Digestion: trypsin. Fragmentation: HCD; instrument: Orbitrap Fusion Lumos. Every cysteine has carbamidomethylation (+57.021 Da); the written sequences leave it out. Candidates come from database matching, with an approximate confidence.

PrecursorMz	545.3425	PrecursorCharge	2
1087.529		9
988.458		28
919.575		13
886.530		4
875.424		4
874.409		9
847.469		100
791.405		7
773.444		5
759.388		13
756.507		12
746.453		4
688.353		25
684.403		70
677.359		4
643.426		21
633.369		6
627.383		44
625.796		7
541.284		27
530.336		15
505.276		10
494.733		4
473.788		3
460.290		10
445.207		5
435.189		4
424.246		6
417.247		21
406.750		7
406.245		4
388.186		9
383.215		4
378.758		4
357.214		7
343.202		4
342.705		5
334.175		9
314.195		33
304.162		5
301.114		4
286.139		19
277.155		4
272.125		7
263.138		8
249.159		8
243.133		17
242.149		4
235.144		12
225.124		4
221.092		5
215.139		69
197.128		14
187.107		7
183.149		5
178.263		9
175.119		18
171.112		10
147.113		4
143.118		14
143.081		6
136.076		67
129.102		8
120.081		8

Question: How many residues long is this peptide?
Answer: 9 residues.

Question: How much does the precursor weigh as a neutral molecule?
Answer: 1088.670 Da. Working: subtract the proton mass 1.00728 from the m/z, then multiply by 2.

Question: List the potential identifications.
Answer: GIYIINLKR (high)

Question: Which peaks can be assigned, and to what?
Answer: y1 (175.119), y4 (530.336), y5 (643.426), y6 (756.507), y6++ (378.758), y7 (919.575), y7++ (460.290), b2 (171.112), b3 (334.175), a2 (143.118), imm. Y (136.076)

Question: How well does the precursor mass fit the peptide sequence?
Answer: We calculate m/z 545.3426, so the error is -0.2 ppm.

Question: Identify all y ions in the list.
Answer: y1, y4, y5, y6 and y7.

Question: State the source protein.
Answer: Small ribosomal subunit protein uS2 (Rpsa, P14206), residues 45 to 53.

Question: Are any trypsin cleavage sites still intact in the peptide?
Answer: It contains 1, located after K8.